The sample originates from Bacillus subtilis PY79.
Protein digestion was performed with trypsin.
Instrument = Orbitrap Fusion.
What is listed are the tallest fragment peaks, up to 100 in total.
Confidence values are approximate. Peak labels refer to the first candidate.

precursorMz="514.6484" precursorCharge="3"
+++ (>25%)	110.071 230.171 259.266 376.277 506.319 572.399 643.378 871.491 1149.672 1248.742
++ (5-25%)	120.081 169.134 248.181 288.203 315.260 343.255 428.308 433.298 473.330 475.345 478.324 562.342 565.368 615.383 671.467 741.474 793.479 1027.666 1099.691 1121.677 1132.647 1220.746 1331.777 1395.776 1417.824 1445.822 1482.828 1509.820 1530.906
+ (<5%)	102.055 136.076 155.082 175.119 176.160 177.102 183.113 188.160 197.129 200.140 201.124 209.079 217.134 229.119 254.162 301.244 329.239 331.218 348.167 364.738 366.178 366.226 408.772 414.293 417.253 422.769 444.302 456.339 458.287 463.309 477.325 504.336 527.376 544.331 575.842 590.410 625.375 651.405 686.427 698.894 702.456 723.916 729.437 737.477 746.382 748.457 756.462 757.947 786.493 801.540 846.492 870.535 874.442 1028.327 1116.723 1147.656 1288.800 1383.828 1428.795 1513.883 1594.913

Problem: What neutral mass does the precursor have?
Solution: First m/z − 1.00728, then × 3: 1540.923 Da.

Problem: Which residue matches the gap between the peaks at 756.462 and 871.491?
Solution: The gap comes to 115.029. The residue that fits is aspartate (D), residue mass 115.027.

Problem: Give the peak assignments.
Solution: imm H = 110.071; imm Y = 136.076; internal VP-CO = 169.134; internal VP = 197.129; internal LD-CO = 201.124; internal LD = 229.119; intact tag = 230.171; a1 = 315.260; b1 = 343.255; internal HLD = 366.178; y1 = 376.277; y2 = 475.345; a2 = 478.324; b2 = 506.319; y3 = 572.399; a3 = 615.383; b3 = 643.378; y4 = 671.467; b4 = 756.462; y5 = 786.493; b5 = 871.491

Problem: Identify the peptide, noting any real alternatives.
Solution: (+229.16)-LYHLDVPVK(+229.16) - good, 90%